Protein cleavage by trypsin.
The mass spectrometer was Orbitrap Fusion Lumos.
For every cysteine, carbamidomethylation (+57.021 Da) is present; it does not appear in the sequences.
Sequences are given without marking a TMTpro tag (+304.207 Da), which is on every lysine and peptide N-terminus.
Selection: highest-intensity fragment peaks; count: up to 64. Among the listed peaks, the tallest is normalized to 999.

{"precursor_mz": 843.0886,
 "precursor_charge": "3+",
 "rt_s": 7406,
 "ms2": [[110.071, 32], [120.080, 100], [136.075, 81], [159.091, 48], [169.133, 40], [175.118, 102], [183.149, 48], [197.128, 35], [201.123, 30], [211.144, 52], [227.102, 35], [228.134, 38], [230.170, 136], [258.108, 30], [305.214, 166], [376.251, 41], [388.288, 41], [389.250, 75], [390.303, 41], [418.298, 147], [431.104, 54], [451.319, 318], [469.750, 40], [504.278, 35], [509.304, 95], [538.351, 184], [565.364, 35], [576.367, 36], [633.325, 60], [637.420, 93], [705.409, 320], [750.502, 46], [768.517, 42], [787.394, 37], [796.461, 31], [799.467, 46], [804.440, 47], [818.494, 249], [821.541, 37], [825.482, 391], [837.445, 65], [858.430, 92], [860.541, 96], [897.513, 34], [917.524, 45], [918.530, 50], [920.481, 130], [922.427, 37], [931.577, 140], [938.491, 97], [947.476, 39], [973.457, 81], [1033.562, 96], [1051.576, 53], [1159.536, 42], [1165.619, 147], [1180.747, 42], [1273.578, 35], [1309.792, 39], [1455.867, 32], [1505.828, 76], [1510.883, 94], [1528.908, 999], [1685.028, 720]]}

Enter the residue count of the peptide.
The peptide is 19 residues long.

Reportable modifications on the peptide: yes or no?
Yes, report oxidation on M14.

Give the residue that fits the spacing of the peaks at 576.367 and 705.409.
The gap equals 129.042 and corresponds to glutamate (E), which has a residue mass of 129.043.

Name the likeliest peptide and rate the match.
LASEILMQNWDAAM[Oxidation]EDLTR
How sure: highly likely

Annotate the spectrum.
  159.09 imm W
  175.12 y1
  305.21 tag ion
  389.25 y3
  390.30 a1
  418.30 b1
  504.28 y4
  576.37 b3
  633.33 y5
  705.41 b4
  787.39 y7-CH4SO
  818.49 b5
  858.43 y8-CH4SO
  922.43 y8
  931.58 b6
  973.46 y9-CH4SO
  1159.54 y10-CH4SO
  1273.58 y11-CH4SO

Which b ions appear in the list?
b1, b3, b4, b5 and b6.

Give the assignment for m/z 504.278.
The ion y4 accounts for m/z 504.278: the last 4 residues (DLTR), charge 1+.

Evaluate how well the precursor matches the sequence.
Theory gives m/z 843.0879; the error is then +0.8 ppm.

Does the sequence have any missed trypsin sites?
There are none.